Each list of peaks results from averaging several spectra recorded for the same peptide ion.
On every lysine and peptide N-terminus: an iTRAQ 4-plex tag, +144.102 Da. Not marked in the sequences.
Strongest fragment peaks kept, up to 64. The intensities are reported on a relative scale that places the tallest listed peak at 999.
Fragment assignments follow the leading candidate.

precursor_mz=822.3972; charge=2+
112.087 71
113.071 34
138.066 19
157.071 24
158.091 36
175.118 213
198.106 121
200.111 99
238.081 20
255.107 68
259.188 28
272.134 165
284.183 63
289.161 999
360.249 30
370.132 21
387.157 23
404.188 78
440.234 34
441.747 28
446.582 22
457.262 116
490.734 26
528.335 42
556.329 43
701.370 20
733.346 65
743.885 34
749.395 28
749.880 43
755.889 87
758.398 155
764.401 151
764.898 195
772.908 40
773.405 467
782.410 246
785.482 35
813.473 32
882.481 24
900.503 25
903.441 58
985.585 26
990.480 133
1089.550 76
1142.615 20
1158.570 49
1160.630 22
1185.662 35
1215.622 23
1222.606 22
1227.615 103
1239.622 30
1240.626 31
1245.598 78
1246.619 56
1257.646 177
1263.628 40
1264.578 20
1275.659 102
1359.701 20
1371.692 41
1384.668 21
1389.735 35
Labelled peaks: 175.118 y1+; 289.161 y2+; 404.188 y3+; 733.346 y6+; 903.441 y8+; 990.480 y9+; 1089.550 y10+; 158.091 y1-NH3+; 272.134 y2-NH3+; 387.157 y3-NH3+; 1158.570 y11-H3PO4+; 1245.598 y12-H3PO4+; 457.262 b3-H3PO4+; 556.329 b4-H3PO4+; 813.473 b7-H3PO4+; 900.503 b8-H3PO4+; 490.734 b8-H2O++; 1142.615 b10-H3PO4+; 1257.646 b11-H3PO4+; 1371.692 b12-H3PO4+; 360.249 a2+; 773.405 prec-H3PO4++; 112.087 immonium R-NH3; 1246.619 y12-H3PO4+ isotope
Interpretation: RSS(ph)VSGISLEDNR, 0.85; else RS(ph)SVSGISLEDNR, 0.15
Same sequence; the site is what is uncertain.
Modified residues: phosphorylation on S3
Calculated mass: 1642.7798 Da
Matched intensity: 58%
Organism: Mus musculus
Stretches of unproven order: R1-S3, G6-I7, S8-E10

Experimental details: Sample organism: Mus musculus. Fragmentation was carried out by HCD.